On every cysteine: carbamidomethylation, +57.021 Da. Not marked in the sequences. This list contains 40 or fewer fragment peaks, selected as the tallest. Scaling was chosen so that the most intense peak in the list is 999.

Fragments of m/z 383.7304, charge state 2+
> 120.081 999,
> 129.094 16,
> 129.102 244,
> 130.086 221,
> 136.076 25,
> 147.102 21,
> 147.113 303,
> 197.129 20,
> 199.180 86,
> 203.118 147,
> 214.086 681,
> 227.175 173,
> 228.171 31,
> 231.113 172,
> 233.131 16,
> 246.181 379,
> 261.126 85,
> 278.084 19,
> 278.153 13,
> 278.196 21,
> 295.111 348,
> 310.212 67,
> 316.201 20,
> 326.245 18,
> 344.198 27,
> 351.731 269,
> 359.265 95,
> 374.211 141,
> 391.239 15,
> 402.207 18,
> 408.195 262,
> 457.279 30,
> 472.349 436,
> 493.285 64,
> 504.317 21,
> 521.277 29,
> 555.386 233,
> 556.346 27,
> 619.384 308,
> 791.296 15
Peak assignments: y1+ +K at 147.113; y2+ +V at 246.181; y3+ +I at 359.265; y4+ +L at 472.349; y5+ +M[Oxidation] at 619.384; b2+ +FM[Oxidation] at 295.111; b3+ +L at 408.195; b4+ +I at 521.277; y1-H2O+ at 129.102; y1-NH3+ at 130.086; y2-H2O+ at 228.171; y5-CH4SO+ at 555.386; b2-CH4SO+ at 231.113; b3-CH4SO+ at 344.198; b4-CH4SO+ at 457.279; b5-CH4SO+ at 556.346; a4+ at 493.285; prec-CH4SO++ at 351.731; int. LI-CO at 199.180; int. LI at 227.175; int. M[Oxidation]L-CO at 233.131; int. M[Oxidation]L at 261.126; int. LIV at 326.245; int. M[Oxidation]LI at 374.211; imm F at 120.081
ID: FM[Oxidation]LIVK
How sure: very high, 99%
Mods: oxidation on M2
Elemental formula: C37H63N7O8S
Error: +0.5 ppm
Bond coverage: 5 of 5
Neutral mass: 765.446 Da
Order taken from the database: none

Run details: The sample analysed here came from Homo sapiens. enzyme=trypsin. Fragmentation was done with HCD.